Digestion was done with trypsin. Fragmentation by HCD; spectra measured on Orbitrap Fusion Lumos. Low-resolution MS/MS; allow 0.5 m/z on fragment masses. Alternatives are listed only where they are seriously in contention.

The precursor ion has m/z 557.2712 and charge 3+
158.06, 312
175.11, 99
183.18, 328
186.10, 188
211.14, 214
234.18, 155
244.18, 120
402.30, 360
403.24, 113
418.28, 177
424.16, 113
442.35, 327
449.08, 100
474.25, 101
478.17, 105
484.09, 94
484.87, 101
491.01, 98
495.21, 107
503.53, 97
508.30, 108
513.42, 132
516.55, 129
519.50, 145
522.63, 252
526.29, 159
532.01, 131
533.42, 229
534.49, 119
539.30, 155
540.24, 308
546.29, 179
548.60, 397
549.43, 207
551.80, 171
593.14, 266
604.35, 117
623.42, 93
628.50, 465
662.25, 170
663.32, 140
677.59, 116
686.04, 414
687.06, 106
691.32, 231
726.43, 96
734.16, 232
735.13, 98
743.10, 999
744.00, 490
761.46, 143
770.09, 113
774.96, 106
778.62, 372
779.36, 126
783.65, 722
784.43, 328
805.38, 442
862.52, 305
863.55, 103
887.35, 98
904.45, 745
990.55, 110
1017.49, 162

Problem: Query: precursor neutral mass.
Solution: 1668.792 Da, calculated as (m/z − 1.00728) × 3.

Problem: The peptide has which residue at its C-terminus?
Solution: Lysine, i.e. K.

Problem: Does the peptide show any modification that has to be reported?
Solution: The answer is no.

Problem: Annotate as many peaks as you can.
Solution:
ion	m/z
y2	234.18
y4	402.30
y5	533.42
y7	761.46
y8	862.52
y9	990.55
y11²⁺	593.14
y12²⁺	628.50
y13²⁺	686.04
y14²⁺	743.10
y15²⁺	778.62
y15³⁺	519.50
b2	186.10
b6-NH3	526.29
a2	158.06
y6 or b7-H2O	662.25
y4 13C	403.24
y8 13C	863.55

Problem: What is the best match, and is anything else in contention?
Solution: NANDAGHKTVEMPASK - firm, 99%

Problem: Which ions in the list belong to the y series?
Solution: y2, y4, y5, y7, y8, y9, y11, y12, y13, y14 and y15.

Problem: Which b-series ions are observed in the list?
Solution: b2.

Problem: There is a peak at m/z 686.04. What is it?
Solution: Ion: y13²⁺. m/z: 686.04. Corresponds to the last 13 residues (DAGHKTVEMPASK), charge 2+.

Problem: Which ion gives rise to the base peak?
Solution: The signal at m/z 743.10 corresponds to y14²⁺, namely the last 14 residues (NDAGHKTVEMPASK), charge 2+.